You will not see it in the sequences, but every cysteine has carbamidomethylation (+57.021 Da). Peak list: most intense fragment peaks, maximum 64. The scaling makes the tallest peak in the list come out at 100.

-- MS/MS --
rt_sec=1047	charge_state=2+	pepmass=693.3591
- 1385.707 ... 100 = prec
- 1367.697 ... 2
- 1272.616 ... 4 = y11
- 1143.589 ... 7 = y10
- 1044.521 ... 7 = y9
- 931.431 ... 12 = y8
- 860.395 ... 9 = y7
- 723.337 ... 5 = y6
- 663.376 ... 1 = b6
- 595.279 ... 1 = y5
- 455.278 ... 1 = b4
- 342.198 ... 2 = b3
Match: IEVIAHQEFSGR
Confidence: 0.99
Molecular formula: C61H96N18O19
Monoisotopic mass: 1384.7099 Da
Intensity explained: 99%
Backbone bonds with an ion: 7 of 11
Protein match: Ribosomal protein L22e (PDIGIT_LOCUS2959, A0A9W4XFG2)
Residues: 68-79
Taxon: Periconia digitata
Precursor neutral mass: 1384.704 Da
Residues whose order the peaks leave open: E8-R12

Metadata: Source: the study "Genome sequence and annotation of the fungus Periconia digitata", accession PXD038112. Material from Periconia digitata was analysed. Proteomic data were generated to support genome annotation of the fungus Periconia digitata, grown in several liquid media. Mycelium proteins were extracted sequentially with different buffers and analysed by LC-MS/MS. The sample: strain: Y3 (CNCM I-4278); material: mycelium. The protease here was trypsin. The instrument was timsTOF Pro.